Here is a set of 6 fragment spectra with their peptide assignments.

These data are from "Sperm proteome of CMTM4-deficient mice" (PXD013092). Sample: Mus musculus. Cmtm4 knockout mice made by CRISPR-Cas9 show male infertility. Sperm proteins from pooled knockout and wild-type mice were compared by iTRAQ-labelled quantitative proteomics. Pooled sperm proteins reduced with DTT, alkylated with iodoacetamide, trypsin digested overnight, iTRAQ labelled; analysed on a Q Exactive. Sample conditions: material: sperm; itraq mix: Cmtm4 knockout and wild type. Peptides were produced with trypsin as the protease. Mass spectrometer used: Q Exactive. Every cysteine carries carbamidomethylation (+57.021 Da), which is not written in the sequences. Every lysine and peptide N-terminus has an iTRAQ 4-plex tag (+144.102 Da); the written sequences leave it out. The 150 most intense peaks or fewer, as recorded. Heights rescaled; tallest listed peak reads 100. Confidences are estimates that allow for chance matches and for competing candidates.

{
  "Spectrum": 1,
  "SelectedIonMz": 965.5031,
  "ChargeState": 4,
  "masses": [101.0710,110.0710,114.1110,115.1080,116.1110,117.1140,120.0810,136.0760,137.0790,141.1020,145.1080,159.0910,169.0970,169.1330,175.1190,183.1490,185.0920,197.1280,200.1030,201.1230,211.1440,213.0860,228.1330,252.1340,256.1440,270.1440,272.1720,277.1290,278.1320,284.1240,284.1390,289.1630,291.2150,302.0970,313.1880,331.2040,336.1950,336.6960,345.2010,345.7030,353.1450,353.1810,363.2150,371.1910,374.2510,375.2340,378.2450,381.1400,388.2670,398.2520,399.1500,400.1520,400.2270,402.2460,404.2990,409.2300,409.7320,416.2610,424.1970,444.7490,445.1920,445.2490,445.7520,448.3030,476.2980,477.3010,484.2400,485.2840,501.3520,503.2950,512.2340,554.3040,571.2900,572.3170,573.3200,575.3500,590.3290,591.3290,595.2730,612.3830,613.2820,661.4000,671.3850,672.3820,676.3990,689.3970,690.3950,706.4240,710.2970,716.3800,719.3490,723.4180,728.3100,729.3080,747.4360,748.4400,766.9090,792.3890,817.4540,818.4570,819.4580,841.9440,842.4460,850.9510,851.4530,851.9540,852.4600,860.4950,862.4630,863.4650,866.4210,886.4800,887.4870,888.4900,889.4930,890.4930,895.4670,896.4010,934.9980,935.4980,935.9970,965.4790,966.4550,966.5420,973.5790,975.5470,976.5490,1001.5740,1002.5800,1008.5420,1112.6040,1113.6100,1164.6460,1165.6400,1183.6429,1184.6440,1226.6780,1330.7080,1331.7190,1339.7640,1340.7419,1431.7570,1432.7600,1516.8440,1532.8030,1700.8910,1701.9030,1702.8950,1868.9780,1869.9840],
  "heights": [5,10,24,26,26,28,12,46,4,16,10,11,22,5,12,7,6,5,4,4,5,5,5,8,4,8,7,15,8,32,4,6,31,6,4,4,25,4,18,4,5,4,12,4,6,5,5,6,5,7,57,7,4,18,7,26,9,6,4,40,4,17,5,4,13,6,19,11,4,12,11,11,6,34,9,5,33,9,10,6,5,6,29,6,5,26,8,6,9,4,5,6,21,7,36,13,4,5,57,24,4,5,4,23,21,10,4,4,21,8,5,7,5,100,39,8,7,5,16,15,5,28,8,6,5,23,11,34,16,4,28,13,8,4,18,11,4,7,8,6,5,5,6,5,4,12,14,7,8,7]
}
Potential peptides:
- GSITSVQAIYVPADDLTDPAPATTFAHLDATTVLSR | 0.99
Bond coverage: 23 of 35; From protein: ATP synthase F(1) complex catalytic subunit beta, mitochondrial (Atp5f1b, P56480); Taxon: Mus musculus; Stretches of unproven order: G1-S2, V11-D18, P19-A20, P21-A22, T32-V33, L34-S35
Assigned peaks: Imm-Q = 101.0710; Imm-H = 110.0710; reporter ion = 114.1110; reporter ion = 115.1080; reporter ion = 116.1110; reporter ion = 117.1140; Imm-F = 120.0810; Imm-Y = 136.0760; Imm-Y 13C = 137.0790; internal PA-CO = 141.1020; tag ion = 145.1080; internal PA = 169.0970; internal VP-CO = 169.1330; y(1) = 175.1190; internal DP-CO = 185.0920; internal VP = 197.1280; internal QA = 200.1030; internal SI = 201.1230; internal DP = 213.0860; internal VQ = 228.1330; internal PAT-H2O = 252.1340; internal PAT = 270.1440; internal PAD = 284.1240; b(2) = 289.1630; internal ADD = 302.0970; internal QAI = 313.1880; internal PATT = 371.1910; a(3) = 374.2510; y(3) = 375.2340; internal PADD = 399.1500; internal PADD 13C = 400.1520; b(3) = 402.2460; internal DDLT = 445.1920; b(4)-H2O = 485.2840; b(4) = 503.2950; internal PADDL = 512.2340; b(5)-H2O = 572.3170; b(5)-H2O 13C = 573.3200; y(5) = 575.3500; b(5) = 590.3290; b(5) 13C = 591.3290; internal PADDLT = 613.2820; a(6) = 661.4000; b(6)-H2O = 671.3850; b(6)-H2O 13C = 672.3820; y(6) = 676.3990; b(6) = 689.3970; b(6) 13C = 690.3950; y(13)²⁺ = 716.3800; y(7) = 747.4360; y(7) 13C = 748.4400; y(14)²⁺ = 766.9090; b(7) = 817.4540; b(7) 13C = 818.4570; b(7) 13C2 = 819.4580; y(16)-H2O²⁺ = 841.9440; y(16)-H2O²⁺ 13C = 842.4460; y(16)²⁺ = 850.9510; y(16)²⁺ 13C = 851.4530; y(16)²⁺ 13C2 = 851.9540; y(16)²⁺ 13C3 = 852.4600; a(8) = 860.4950; y(8) = 862.4630; y(8) 13C = 863.4650; b(8) = 888.4900; b(8) 13C = 889.4930; b(8) 13C2 = 890.4930; y(18)²⁺ = 934.9980; y(18)²⁺ 13C = 935.4980; y(18)²⁺ 13C2 = 935.9970; a(9) = 973.5790; y(9) = 975.5470; y(9) 13C = 976.5490; b(9) = 1001.5740; b(9) 13C = 1002.5800; y(10) = 1112.6040; y(10) 13C = 1113.6100; b(10) = 1164.6460; b(10) 13C = 1165.6400; y(11) = 1183.6429; y(11) 13C = 1184.6440; y(12) = 1330.7080; y(12) 13C = 1331.7190; y(13) = 1431.7570; y(13) 13C = 1432.7600; y(14) = 1532.8030; y(16) = 1700.8910; y(16) 13C = 1701.9030; y(16) 13C2 = 1702.8950; y(18) = 1868.9780; y(18) 13C = 1869.9840

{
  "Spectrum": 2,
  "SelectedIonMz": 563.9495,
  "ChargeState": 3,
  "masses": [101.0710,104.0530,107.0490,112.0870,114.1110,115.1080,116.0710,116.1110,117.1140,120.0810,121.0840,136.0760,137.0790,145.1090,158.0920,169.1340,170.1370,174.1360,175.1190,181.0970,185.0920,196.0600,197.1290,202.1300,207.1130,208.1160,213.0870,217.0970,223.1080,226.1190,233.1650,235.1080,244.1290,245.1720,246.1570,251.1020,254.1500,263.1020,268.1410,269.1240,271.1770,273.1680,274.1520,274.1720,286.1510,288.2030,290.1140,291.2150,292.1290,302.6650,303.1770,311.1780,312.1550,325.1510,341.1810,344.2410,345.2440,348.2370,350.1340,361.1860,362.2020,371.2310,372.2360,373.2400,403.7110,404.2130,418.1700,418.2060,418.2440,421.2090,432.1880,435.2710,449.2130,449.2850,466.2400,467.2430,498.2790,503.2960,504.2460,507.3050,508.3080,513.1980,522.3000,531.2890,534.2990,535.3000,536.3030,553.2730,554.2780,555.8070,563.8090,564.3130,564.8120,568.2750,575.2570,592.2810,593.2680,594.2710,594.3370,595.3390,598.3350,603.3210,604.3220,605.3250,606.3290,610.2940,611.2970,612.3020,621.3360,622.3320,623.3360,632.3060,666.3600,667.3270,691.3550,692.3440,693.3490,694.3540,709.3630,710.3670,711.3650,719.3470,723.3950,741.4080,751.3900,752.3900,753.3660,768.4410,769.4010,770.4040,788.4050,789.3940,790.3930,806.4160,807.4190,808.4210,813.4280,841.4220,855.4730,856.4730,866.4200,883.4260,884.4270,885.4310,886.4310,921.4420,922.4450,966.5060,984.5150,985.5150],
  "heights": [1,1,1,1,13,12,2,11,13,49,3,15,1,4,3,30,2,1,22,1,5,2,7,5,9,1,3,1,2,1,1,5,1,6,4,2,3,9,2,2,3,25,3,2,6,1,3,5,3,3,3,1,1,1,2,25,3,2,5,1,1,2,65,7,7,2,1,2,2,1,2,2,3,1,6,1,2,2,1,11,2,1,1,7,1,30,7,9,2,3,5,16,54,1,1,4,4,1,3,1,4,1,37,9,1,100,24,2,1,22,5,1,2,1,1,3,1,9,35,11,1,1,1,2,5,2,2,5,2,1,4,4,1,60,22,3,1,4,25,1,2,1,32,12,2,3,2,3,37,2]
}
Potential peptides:
- GAVYSFDPVGSYQR | 0.99
Bond coverage: 13 of 13; From protein: Proteasome subunit beta type-1 (Psmb1, O09061); Taxon: Mus musculus; Stretches of unproven order: none
Assigned peaks: Imm-Q = 101.0710; Imm-R-NH3 = 112.0870; reporter ion = 114.1110; reporter ion = 115.1080; reporter ion = 116.1110; reporter ion = 117.1140; Imm-F = 120.0810; Imm-F 13C = 121.0840; Imm-Y = 136.0760; Imm-Y 13C = 137.0790; tag ion = 145.1090; y(1)-NH3 = 158.0920; internal PV-CO = 169.1340; internal PV-CO 13C = 170.1370; a(1) = 174.1360; y(1) = 175.1190; internal DP-CO = 185.0920; internal PV = 197.1290; b(1) = 202.1300; internal SF-CO = 207.1130; internal SF-CO 13C = 208.1160; internal DP = 213.0870; internal SF-H2O = 217.0970; internal YS-CO = 223.1080; internal VGS-H2O = 226.1190; internal SF = 235.1080; internal VGS = 244.1290; a(2) = 245.1720; internal YS = 251.1020; internal PVG = 254.1500; internal FD = 263.1020; b(2) = 273.1680; b(2) 13C = 274.1720; y(2)-NH3 = 286.1510; internal YQ = 292.1290; y(2) = 303.1770; internal DPV = 312.1550; internal PVGS = 341.1810; a(3) = 344.2410; a(3) 13C = 345.2440; internal SFD = 350.1340; b(3) = 372.2360; b(3) 13C = 373.2400; y(7)²⁺ = 403.7110; y(7)²⁺ 13C = 404.2130; internal AVYS = 421.2090; y(3)-NH3 = 449.2130; y(3) = 466.2400; y(3) 13C = 467.2430; internal PVGSY = 504.2460; a(4) = 507.3050; a(4) 13C = 508.3080; internal YSFD = 513.1980; b(4) = 535.3000; b(4) 13C = 536.3030; y(4) = 553.2730; y(4) 13C = 554.2780; y(5)-H2O = 592.2810; y(5)-NH3 = 593.2680; y(5)-NH3 13C = 594.2710; a(5) = 594.3370; a(5) 13C = 595.3390; b(5)-H2O = 604.3220; b(5)-H2O 13C = 605.3250; b(5)-H2O 13C2 = 606.3290; y(5) = 610.2940; y(5) 13C = 611.2970; y(5) 13C2 = 612.3020; b(5) = 622.3320; b(5) 13C = 623.3360; internal PVGSYQ = 632.3060; y(6)-H2O = 691.3550; y(6) = 709.3630; y(6) 13C = 710.3670; y(6) 13C2 = 711.3650; a(6) = 741.4080; b(6)-H2O = 751.3900; b(6)-H2O 13C = 752.3900; b(6) = 769.4010; b(6) 13C = 770.4040; y(7)-H2O = 788.4050; y(7)-NH3 = 789.3940; y(7)-NH3 13C = 790.3930; y(7) = 806.4160; y(7) 13C = 807.4190; y(7) 13C2 = 808.4210; b(7)-H2O = 866.4200; b(7) = 884.4270; b(7) 13C = 885.4310; b(7) 13C2 = 886.4310; y(8) = 921.4420; y(8) 13C = 922.4450

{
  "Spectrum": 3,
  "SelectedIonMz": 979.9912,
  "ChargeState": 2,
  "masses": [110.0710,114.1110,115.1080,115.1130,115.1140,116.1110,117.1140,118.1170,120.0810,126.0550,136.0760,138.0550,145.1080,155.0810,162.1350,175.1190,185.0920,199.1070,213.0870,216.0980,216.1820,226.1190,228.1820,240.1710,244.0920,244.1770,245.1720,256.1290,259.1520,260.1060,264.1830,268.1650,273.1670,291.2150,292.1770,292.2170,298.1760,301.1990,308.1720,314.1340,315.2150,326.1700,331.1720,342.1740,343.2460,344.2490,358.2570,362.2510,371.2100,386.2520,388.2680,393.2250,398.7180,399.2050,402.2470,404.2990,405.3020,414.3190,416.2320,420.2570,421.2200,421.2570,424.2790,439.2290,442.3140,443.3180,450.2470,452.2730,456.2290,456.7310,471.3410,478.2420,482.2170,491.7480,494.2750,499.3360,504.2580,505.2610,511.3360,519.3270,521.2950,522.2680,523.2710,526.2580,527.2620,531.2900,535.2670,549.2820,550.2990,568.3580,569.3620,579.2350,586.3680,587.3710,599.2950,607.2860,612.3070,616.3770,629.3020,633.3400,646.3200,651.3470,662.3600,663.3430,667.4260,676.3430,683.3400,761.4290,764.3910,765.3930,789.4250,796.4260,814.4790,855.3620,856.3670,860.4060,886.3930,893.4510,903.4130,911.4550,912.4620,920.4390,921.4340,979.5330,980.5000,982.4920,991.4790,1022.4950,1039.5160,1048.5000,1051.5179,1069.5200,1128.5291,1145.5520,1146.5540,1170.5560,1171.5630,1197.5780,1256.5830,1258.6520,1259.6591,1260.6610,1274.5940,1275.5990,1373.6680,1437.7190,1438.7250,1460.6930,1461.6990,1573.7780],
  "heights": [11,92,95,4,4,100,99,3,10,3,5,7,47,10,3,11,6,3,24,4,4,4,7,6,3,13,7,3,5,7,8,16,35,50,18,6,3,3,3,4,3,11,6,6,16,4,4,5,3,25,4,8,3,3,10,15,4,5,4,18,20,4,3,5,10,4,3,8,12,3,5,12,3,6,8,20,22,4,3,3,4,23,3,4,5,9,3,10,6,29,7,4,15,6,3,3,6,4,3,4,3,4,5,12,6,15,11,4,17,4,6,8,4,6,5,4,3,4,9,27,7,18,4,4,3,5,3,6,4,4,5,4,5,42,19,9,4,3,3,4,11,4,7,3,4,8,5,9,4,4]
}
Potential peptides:
- FETPGIMQFTNEEK | 0.99
Bond coverage: 11 of 13; From protein: 2-oxoglutarate dehydrogenase complex component E1 (Ogdh, Q60597); Taxon: Mus musculus; Stretches of unproven order: P4-G5, N11-E12
Assigned peaks: reporter ion = 114.1110; reporter ion = 115.1080; reporter ion = 115.1130; reporter ion = 115.1140; reporter ion = 116.1110; reporter ion = 117.1140; reporter ion 13C = 118.1170; Imm-F = 120.0810; tag ion = 145.1080; internal TPG = 256.1290; a(1) = 264.1830; internal PGI = 268.1650; y(1) = 291.2150; b(1) = 292.1770; y(1) 13C = 292.2170; a(2) = 393.2250; internal PGIM = 399.2050; y(2)-H2O = 402.2470; y(2) = 420.2570; b(2) = 421.2200; y(2) 13C = 421.2570; a(3) = 494.2750; b(3)-H2O = 504.2580; b(3)-H2O 13C = 505.2610; b(3) = 522.2680; b(3) 13C = 523.2710; internal PGIMQ = 527.2620; y(3)-H2O = 531.2900; y(4)-NH3 = 646.3200; y(4) = 663.3430; b(5) = 676.3430; a(6) = 761.4290; y(5) = 764.3910; y(5) 13C = 765.3930; b(6) = 789.4250; y(6)-H2O = 893.4510; y(6) = 911.4550; y(6) 13C = 912.4620; y(7)-NH3 = 1022.4950; y(7) = 1039.5160; y(8) = 1170.5560; y(8) 13C = 1171.5630; y(11) = 1437.7190; y(11) 13C = 1438.7250

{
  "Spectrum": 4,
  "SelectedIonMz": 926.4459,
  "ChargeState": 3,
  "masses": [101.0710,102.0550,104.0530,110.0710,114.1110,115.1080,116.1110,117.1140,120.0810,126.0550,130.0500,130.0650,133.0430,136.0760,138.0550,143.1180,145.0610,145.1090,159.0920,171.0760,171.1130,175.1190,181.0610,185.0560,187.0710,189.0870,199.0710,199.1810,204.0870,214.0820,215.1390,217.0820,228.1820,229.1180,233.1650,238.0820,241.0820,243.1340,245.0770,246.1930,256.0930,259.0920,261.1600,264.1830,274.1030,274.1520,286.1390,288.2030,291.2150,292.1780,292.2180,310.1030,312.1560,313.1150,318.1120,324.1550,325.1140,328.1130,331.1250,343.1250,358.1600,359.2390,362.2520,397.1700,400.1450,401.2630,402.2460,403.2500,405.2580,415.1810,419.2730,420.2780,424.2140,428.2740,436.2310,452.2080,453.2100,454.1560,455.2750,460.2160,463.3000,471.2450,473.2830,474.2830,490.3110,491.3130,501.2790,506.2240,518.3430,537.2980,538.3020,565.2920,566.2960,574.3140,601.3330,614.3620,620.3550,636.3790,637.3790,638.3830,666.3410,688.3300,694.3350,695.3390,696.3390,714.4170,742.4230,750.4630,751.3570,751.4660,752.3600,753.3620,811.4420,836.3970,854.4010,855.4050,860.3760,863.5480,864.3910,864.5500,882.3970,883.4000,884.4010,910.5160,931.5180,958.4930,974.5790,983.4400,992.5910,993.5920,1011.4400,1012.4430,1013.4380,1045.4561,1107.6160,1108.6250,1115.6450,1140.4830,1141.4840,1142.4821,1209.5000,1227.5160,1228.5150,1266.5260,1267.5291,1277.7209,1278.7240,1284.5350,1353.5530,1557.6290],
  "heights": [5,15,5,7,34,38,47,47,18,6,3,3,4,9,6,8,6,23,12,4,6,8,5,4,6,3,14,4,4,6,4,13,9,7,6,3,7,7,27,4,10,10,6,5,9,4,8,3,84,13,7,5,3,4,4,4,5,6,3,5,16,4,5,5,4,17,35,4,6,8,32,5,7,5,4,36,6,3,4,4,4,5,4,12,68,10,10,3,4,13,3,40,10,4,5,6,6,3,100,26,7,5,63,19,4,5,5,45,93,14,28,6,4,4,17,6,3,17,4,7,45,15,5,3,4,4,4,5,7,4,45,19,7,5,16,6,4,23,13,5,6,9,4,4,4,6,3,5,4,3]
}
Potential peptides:
- FCLEGMEESGSEGLDELIFAQK | 0.99
Bond coverage: 20 of 21; From protein: Cytosolic non-specific dipeptidase (Cndp2, Q9D1A2); Taxon: Mus musculus; Stretches of unproven order: S11-E12
Assigned peaks: Imm-Q = 101.0710; Imm-E = 102.0550; Imm-M = 104.0530; reporter ion = 114.1110; reporter ion = 115.1080; reporter ion = 116.1110; reporter ion = 117.1140; Imm-F = 120.0810; Imm-C(cam) = 133.0430; internal GL-CO = 143.1180; internal SG = 145.0610; tag ion = 145.1090; internal GL = 171.1130; internal EG = 187.0710; internal ES-CO = 189.0870; internal ES-H2O = 199.0710; internal LE-CO = 215.1390; internal ES = 217.0820; internal LD = 229.1180; internal IF-CO = 233.1650; internal EE-H2O = 241.0820; internal LE = 243.1340; internal DE = 245.0770; internal ESG-H2O = 256.0930; internal EE = 259.0920; internal IF = 261.1600; a(1) = 264.1830; internal ESG = 274.1030; internal GLD = 286.1390; y(1) = 291.2150; b(1) = 292.1780; y(1) 13C = 292.2180; internal EGM = 318.1120; internal GSEG = 331.1250; internal LDE = 358.1600; y(2)-H2O = 401.2630; y(2)-NH3 = 402.2460; y(2)-NH3 13C = 403.2500; internal EGLD = 415.1810; y(2) = 419.2730; y(2) 13C = 420.2780; a(2) = 424.2140; b(2) = 452.2080; b(2) 13C = 453.2100; internal LDEL = 471.2450; y(3)-NH3 = 473.2830; y(3) = 490.3110; y(3) 13C = 491.3130; a(3) = 537.2980; a(3) 13C = 538.3020; b(3) = 565.2920; b(3) 13C = 566.2960; y(4)-NH3 = 620.3550; y(4) = 637.3790; y(4) 13C = 638.3830; a(4) = 666.3410; b(4) = 694.3350; b(4) 13C = 695.3390; b(4) 13C2 = 696.3390; y(5) = 750.4630; b(5) = 751.3570; y(5) 13C = 751.4660; b(5) 13C = 752.3600; b(5) 13C2 = 753.3620; a(6) = 854.4010; a(6) 13C = 855.4050; y(6) = 863.5480; b(6)-H2O = 864.3910; y(6) 13C = 864.5500; b(6) = 882.3970; b(6) 13C = 883.4000; b(6) 13C2 = 884.4010; y(7)-H2O = 974.5790; a(7) = 983.4400; y(7) = 992.5910; y(7) 13C = 993.5920; b(7) = 1011.4400; b(7) 13C = 1012.4430; b(7) 13C2 = 1013.4380; y(8) = 1107.6160; y(8) 13C = 1108.6250; b(8) = 1140.4830; b(8) 13C = 1141.4840; b(8) 13C2 = 1142.4821; b(9)-H2O = 1209.5000; b(9) = 1227.5160; b(9) 13C = 1228.5150; b(10)-H2O = 1266.5260; b(10)-H2O 13C = 1267.5291; y(10) = 1277.7209; y(10) 13C = 1278.7240; b(10) = 1284.5350; b(11)-H2O = 1353.5530; b(13) = 1557.6290

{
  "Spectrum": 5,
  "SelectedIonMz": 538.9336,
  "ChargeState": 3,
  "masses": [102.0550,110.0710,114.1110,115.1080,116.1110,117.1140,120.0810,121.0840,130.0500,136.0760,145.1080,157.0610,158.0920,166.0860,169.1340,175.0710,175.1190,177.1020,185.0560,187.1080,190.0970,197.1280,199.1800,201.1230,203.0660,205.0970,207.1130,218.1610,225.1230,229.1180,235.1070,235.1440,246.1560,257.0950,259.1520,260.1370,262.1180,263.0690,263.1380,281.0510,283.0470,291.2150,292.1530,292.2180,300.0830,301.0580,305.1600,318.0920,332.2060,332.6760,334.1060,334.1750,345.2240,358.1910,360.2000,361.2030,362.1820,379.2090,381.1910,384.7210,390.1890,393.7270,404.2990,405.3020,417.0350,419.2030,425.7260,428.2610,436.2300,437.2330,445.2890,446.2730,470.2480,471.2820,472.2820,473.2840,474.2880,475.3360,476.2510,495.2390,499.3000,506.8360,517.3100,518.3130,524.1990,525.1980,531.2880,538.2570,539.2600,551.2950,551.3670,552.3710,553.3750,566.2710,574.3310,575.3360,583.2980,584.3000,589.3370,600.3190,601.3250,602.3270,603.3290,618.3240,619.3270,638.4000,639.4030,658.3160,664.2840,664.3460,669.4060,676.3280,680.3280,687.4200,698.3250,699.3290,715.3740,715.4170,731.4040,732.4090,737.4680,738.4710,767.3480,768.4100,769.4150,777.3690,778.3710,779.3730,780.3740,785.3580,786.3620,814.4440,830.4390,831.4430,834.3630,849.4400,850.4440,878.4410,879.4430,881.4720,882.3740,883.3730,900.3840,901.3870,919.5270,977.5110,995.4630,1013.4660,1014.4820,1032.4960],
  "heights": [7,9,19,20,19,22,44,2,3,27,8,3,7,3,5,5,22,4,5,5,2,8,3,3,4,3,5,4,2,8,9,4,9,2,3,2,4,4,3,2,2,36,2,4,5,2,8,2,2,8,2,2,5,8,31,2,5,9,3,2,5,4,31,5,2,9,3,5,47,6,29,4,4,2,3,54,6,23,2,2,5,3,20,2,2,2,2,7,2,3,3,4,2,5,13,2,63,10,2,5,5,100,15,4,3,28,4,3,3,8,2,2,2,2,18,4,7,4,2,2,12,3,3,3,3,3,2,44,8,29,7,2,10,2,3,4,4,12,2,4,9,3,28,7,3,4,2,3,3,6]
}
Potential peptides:
- TGGLEIDSDFGGFR | 0.99
Bond coverage: 11 of 13; Stretches of unproven order: G12-F13
Assigned peaks: Imm-E = 102.0550; reporter ion = 114.1110; reporter ion = 115.1080; reporter ion = 116.1110; reporter ion = 117.1140; Imm-F = 120.0810; Imm-F 13C = 121.0840; tag ion = 145.1080; y(1)-NH3 = 158.0920; internal DS-CO = 175.0710; y(1) = 175.1190; internal FG-CO = 177.1020; internal DS-H2O = 185.0560; internal ID-CO = 201.1230; internal DS = 203.0660; internal FG = 205.0970; a(1) = 218.1610; internal ID = 229.1180; b(1) = 246.1560; internal FGG = 262.1180; y(5)²⁺ = 292.1530; internal DSD-H2O = 300.0830; y(2)-NH3 = 305.1600; internal DSD = 318.0920; a(3) = 332.2060; b(3) = 360.2000; b(3) 13C = 361.2030; y(3)-NH3 = 362.1820; y(3) = 379.2090; y(4)-NH3 = 419.2030; y(4) = 436.2300; y(4) 13C = 437.2330; a(4) = 445.2890; b(4) = 473.2840; b(4) 13C = 474.2880; y(5)-NH3 = 566.2710; a(5) = 574.3310; a(5) 13C = 575.3360; y(5) = 583.2980; y(5) 13C = 584.3000; b(5) = 602.3270; b(5) 13C = 603.3290; a(6) = 687.4200; y(6) = 698.3250; y(6) 13C = 699.3290; b(6) = 715.4170; y(7)-H2O = 767.3480; y(7) = 785.3580; y(7) 13C = 786.3620; b(7) = 830.4390; b(7) 13C = 831.4430; y(8)-H2O = 882.3740; y(8)-H2O 13C = 883.3730; y(8) = 900.3840; y(8) 13C = 901.3870; y(9)-H2O = 995.4630; y(9) = 1013.4660; b(9)-H2O = 1014.4820; b(9) = 1032.4960

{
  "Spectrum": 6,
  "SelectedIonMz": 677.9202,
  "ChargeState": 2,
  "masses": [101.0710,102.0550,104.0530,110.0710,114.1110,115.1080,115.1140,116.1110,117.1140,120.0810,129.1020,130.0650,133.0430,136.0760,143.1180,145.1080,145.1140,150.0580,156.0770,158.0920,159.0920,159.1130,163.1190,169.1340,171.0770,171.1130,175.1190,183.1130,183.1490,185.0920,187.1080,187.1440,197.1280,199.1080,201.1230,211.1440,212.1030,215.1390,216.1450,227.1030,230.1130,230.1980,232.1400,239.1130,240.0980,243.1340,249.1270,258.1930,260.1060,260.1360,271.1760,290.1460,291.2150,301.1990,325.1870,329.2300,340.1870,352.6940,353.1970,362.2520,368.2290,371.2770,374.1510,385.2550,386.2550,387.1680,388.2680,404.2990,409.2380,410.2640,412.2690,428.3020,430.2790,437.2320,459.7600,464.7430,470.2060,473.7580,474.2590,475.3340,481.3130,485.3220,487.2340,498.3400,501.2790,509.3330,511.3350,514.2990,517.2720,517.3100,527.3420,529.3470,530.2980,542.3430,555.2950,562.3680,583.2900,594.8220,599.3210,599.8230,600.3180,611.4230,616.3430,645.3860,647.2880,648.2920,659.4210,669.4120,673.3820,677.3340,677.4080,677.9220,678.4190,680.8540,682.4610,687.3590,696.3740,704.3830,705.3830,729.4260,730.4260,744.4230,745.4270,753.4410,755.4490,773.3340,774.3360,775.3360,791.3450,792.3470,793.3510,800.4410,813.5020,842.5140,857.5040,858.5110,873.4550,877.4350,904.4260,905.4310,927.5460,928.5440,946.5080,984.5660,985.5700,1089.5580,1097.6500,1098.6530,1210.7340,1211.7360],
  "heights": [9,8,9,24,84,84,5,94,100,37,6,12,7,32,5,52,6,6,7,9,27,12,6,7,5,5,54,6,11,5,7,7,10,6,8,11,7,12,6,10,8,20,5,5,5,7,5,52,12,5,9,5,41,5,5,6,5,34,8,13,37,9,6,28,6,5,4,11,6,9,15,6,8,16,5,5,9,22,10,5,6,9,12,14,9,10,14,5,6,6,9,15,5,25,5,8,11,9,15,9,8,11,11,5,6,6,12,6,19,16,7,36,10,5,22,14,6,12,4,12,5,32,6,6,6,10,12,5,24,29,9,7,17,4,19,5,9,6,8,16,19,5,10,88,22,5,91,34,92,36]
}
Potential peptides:
- LIGNMALLPLR | 0.99
Bond coverage: 9 of 10; From protein: Actin-related protein 2/3 complex subunit 3 (Arpc3, Q9JM76); Taxon: Mus musculus; Stretches of unproven order: P9-L10
Assigned peaks: Imm-M = 104.0530; reporter ion = 114.1110; reporter ion = 115.1080; reporter ion = 115.1140; reporter ion = 116.1110; reporter ion = 117.1140; tag ion = 145.1080; y(1)-NH3 = 158.0920; y(1) = 175.1190; a(1) = 230.1980; b(1) = 258.1930; y(2)-NH3 = 271.1760; y(3)-NH3 = 368.2290; b(2) = 371.2770; internal GNMA = 374.1510; y(3) = 385.2550; y(3) 13C = 386.2550; b(3) = 428.3020; y(4)-NH3 = 481.3130; y(4) = 498.3400; b(4) = 542.3430; y(5) = 611.4230; a(5) = 645.3860; parent-NH3²⁺ = 669.4120; b(5) = 673.3820; parent²⁺ = 677.9220; parent²⁺ 13C = 678.4190; y(6) = 682.4610; b(6) = 744.4230; b(6) 13C = 745.4270; y(7) = 813.5020; b(7) = 857.5040; b(7) 13C = 858.5110; y(8) = 927.5460; y(8) 13C = 928.5440; y(9) = 984.5660; y(9) 13C = 985.5700; y(10) = 1097.6500; y(10) 13C = 1098.6530